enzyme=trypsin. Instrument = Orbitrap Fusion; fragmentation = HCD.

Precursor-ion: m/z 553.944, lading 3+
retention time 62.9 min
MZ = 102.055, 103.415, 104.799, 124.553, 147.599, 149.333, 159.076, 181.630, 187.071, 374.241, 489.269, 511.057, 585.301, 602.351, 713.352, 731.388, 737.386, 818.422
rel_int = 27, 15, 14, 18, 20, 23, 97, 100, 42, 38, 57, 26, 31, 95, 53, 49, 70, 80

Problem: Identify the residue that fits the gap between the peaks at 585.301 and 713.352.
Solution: Delta = 128.051; match: glutamine (Q) (residue mass 128.059).

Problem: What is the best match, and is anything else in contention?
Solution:
1. DALREQESELDNLK, probability 0.99

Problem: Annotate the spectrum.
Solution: 159.076 a2; 602.351 y5; 818.422 y7; 737.386 y12^2; 489.269 y4; 713.352 b6; 731.388 y6; 187.071 b2; 374.241 y3; 585.301 b5; 102.055 E immonium

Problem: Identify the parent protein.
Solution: CID domain-containing protein (At5g10060, A0A5S9Y2V8), residues 257 to 270; it is shared, with other genes numbering 4.

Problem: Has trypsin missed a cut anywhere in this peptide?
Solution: 1, located after R4.